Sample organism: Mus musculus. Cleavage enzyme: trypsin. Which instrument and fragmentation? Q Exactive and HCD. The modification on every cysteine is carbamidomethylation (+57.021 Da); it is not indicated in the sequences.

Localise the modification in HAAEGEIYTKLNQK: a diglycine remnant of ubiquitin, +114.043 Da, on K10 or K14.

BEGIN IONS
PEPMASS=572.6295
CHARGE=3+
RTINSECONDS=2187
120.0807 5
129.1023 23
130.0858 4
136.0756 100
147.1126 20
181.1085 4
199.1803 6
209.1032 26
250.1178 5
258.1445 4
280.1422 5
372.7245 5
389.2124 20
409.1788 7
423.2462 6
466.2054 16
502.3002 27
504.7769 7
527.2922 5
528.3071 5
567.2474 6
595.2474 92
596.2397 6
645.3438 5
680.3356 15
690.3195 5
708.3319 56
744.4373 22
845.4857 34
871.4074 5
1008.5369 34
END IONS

Answer: K10 (HAAEGEIYTK[GG]LNQK). Modification at K10 explains y1 at 147.1126 and y4 at 502.3002; modification at K14 does not.

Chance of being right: 0.99
Explained peaks:
129.10 y1-H2O
130.09 y1-NH3
136.08 imm(Y)
147.11 y1
181.11 a2
209.10 b2
258.14 y2-NH3
280.14 b3
372.72 y5++
389.21 y3
409.18 b4
423.25 y6++
466.21 b5
502.30 y4
504.78 y7++
595.25 b6
645.34 y10-H2O++
680.34 a7
690.32 b7-H2O
708.33 b7
744.44 y5
845.49 y6
871.41 b8
1008.54 y7